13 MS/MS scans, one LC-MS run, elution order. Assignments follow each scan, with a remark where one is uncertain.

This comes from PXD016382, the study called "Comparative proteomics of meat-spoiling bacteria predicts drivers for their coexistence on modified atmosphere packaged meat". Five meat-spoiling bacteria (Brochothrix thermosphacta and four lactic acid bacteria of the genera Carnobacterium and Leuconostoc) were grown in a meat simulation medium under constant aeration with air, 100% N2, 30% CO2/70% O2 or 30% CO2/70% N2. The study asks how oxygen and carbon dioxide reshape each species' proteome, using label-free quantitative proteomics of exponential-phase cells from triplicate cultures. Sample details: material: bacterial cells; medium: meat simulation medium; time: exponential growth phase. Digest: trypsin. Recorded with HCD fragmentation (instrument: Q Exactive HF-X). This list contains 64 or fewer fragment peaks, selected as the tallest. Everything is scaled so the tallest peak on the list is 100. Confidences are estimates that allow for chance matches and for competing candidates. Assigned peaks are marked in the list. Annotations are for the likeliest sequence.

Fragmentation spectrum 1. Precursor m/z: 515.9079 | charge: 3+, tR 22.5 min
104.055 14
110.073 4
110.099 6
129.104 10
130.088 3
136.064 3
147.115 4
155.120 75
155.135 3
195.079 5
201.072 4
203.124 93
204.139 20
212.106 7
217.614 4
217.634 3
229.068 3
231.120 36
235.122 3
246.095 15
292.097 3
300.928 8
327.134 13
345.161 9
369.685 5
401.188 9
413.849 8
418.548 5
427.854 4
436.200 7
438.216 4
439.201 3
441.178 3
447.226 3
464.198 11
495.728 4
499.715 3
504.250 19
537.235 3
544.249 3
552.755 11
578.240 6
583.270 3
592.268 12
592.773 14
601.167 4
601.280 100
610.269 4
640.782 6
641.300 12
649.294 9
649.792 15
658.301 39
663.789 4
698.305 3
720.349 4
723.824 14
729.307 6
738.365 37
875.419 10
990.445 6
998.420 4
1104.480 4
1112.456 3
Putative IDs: none found

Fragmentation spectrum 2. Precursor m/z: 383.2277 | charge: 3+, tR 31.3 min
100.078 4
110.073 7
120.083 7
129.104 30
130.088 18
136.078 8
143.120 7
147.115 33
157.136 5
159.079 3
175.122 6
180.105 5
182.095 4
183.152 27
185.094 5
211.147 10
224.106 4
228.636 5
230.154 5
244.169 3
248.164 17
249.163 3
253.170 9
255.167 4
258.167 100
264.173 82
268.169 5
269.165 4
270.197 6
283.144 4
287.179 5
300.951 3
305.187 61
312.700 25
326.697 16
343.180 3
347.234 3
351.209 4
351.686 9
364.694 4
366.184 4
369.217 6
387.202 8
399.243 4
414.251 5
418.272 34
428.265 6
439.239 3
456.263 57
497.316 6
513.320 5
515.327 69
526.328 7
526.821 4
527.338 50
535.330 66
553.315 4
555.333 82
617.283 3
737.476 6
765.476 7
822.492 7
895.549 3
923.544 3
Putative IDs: unidentified

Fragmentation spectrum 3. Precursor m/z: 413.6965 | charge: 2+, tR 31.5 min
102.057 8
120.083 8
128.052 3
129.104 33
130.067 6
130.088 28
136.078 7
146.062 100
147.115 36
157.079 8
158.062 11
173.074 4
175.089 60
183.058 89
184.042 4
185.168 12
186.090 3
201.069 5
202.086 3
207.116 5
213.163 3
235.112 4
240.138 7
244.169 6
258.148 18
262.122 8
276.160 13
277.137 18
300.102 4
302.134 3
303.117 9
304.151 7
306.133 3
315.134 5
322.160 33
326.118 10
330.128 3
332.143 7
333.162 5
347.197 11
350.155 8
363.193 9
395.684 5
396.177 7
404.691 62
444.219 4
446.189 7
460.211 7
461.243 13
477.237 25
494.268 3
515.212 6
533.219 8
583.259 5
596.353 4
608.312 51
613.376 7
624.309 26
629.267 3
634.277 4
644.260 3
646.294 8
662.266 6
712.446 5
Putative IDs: unknown

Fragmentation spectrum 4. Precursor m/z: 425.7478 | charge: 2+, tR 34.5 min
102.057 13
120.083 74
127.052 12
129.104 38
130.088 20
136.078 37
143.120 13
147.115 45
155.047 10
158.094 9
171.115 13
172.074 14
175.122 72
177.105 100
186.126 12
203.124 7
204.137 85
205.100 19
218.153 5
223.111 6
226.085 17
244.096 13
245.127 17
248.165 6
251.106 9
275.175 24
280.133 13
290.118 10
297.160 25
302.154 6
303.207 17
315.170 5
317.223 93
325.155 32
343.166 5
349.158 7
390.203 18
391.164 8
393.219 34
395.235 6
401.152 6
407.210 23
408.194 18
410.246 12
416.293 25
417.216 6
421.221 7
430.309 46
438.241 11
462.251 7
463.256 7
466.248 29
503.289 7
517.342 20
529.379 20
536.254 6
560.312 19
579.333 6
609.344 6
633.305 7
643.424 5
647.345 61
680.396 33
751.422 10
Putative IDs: no peptide assigned

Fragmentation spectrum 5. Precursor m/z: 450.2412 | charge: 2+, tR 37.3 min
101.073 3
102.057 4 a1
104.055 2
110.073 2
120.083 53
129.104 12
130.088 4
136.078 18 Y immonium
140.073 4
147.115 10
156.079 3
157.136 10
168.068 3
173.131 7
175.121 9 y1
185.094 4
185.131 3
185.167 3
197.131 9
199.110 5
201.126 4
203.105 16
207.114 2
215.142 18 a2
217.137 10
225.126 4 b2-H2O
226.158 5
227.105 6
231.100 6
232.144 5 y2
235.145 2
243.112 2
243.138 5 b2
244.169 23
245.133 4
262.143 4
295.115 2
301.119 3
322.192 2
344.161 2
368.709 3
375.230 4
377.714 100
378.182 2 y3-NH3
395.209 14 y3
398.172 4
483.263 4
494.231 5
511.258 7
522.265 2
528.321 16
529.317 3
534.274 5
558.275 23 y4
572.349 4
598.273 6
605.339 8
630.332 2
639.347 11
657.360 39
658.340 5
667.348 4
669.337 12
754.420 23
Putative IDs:
1. ELVYYGR, likely

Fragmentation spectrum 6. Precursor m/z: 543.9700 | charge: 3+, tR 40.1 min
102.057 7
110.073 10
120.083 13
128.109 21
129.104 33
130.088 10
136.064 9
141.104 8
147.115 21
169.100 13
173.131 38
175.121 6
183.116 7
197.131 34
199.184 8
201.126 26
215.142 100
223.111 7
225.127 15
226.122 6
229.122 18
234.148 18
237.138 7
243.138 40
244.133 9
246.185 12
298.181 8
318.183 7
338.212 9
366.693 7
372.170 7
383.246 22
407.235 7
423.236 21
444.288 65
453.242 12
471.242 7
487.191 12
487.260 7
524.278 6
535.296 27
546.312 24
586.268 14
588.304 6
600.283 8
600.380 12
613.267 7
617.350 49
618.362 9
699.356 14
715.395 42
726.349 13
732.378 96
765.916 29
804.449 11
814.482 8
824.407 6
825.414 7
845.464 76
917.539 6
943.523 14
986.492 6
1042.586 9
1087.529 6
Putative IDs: none found

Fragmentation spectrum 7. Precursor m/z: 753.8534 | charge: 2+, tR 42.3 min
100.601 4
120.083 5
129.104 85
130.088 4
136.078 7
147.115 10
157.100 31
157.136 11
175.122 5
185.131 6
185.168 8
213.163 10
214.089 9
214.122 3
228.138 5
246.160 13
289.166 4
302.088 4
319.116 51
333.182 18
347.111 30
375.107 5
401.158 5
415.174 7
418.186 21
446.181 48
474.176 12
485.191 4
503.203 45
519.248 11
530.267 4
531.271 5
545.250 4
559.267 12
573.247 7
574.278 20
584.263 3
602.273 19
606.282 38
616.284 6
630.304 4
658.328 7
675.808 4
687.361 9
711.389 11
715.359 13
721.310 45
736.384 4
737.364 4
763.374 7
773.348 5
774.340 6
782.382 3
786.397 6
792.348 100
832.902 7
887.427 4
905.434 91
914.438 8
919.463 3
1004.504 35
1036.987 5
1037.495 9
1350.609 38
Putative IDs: unassigned

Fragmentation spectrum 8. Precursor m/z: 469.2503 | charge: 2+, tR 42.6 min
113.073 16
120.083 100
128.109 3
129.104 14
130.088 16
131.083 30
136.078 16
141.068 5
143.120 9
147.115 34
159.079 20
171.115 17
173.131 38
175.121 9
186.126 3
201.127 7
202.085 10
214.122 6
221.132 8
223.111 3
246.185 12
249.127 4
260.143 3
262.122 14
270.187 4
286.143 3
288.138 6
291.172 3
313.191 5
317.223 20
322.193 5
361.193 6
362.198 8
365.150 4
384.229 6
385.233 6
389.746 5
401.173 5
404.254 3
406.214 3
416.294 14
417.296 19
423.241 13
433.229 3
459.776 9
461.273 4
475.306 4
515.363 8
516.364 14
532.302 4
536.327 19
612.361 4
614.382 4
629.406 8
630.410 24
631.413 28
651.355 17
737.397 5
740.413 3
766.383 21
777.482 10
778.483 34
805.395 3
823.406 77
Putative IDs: none found

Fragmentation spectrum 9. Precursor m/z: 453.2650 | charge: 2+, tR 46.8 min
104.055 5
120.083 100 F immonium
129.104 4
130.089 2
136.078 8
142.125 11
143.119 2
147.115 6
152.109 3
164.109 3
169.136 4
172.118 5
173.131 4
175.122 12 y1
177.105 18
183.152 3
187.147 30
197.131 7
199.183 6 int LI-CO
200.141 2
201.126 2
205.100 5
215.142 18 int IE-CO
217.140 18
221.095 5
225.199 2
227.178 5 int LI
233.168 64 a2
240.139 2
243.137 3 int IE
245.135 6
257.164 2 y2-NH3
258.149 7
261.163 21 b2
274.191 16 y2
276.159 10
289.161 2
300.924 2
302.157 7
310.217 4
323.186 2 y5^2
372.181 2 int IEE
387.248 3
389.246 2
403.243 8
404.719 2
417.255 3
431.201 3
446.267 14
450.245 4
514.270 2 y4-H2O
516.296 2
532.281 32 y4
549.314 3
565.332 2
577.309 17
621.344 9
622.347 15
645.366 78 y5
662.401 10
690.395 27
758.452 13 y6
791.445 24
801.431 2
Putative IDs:
1. FLIEEVR, likely

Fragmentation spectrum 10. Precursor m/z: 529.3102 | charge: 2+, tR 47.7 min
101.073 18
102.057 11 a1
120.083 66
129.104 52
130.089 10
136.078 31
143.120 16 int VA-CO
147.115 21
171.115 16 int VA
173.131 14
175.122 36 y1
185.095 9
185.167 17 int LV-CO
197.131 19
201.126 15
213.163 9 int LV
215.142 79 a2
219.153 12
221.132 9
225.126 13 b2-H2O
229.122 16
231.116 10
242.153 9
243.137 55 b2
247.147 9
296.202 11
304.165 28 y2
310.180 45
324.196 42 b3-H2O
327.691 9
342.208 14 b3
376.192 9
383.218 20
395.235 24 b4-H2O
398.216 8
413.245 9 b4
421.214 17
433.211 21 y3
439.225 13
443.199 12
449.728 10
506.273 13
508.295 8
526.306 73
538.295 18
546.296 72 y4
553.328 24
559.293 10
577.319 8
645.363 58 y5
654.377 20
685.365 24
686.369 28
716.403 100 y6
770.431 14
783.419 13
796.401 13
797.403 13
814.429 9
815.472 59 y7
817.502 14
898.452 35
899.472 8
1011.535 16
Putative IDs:
1. ELVAVLEER, very likely
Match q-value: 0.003
Further peaks fit a co-eluting peptide: KPVGSGPFQFVEYK/3 at m/z 528.29, with 147.115 y1 | 310.180 y2 | 439.225 y3 | 526.306 b6 | 538.295 y4 | 685.365 y5 | 770.431 b8

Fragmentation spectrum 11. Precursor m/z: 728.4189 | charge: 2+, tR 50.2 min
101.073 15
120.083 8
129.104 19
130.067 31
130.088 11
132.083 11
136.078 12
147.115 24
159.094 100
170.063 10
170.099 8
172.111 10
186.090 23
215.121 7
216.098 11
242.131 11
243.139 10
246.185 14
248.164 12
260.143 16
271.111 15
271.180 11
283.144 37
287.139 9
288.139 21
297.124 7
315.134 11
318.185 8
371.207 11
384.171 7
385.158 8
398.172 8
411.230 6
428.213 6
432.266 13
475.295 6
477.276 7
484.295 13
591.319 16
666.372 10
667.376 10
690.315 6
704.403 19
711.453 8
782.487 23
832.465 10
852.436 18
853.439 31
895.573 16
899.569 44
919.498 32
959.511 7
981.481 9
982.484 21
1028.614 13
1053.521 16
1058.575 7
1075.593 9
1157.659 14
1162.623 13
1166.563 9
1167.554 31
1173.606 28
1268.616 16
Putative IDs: no confident match

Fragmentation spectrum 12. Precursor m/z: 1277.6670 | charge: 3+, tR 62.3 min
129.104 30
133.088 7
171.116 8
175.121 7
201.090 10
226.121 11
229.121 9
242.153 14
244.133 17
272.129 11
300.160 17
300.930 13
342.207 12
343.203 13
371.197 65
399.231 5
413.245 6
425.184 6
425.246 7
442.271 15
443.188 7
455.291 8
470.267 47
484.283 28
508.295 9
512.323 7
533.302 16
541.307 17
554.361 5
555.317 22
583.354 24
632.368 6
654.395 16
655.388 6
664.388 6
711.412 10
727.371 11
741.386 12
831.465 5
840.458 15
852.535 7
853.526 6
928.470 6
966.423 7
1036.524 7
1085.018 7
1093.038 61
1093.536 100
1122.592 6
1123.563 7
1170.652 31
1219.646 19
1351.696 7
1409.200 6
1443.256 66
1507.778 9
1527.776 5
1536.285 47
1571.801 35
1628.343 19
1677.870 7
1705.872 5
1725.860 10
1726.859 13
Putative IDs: unassigned

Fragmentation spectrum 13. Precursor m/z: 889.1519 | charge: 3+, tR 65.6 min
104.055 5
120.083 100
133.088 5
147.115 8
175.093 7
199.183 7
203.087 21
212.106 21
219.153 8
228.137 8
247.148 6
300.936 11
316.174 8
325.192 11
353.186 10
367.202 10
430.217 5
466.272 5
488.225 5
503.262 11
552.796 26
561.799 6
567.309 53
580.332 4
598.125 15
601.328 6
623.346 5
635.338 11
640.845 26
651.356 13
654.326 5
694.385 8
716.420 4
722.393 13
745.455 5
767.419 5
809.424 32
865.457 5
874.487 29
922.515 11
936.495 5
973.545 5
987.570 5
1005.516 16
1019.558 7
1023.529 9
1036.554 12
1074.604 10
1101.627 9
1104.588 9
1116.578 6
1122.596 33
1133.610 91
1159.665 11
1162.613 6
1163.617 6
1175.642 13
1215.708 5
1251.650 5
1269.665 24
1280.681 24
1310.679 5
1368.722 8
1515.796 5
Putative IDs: unassigned